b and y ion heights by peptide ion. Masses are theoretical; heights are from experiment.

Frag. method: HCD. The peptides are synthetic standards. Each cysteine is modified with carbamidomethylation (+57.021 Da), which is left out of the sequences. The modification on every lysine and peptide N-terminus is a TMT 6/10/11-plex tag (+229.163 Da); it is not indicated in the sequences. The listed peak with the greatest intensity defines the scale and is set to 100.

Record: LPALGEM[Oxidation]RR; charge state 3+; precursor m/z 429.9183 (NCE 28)
166.11	5	y2++
175.12	22	y1
239.63	77	y3++
304.15	3	y4++
331.22	1	y2
332.66	6	y5++
343.25	36	b1
389.21	3	y6++
440.31	2	b2
473.25	25	y8++
478.26	2	y3
511.34	100	b3
557.32	13	b8++
624.43	14	b4
664.32	2	y5
681.45	9	b5
810.49	22	b6

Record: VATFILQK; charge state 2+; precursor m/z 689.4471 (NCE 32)
329.24	84	b1
376.28	63	y1
400.28	53	b2
501.32	39	b3
504.33	47	y2
617.42	84	y3
648.39	45	b4
730.50	45	y4
761.48	61	b5
874.56	37	b6
877.57	47	y5
978.62	55	y6
1002.62	29	b7
1049.66	100	y7

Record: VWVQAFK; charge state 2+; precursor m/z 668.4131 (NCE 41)
329.24	100	b1
376.28	79	y1
515.32	82	b2
523.34	51	y2
594.38	45	y3
614.39	33	b3
722.44	44	y4
742.44	38	b4
813.48	22	b5
821.51	29	y5
960.55	7	b6
1007.59	33	y6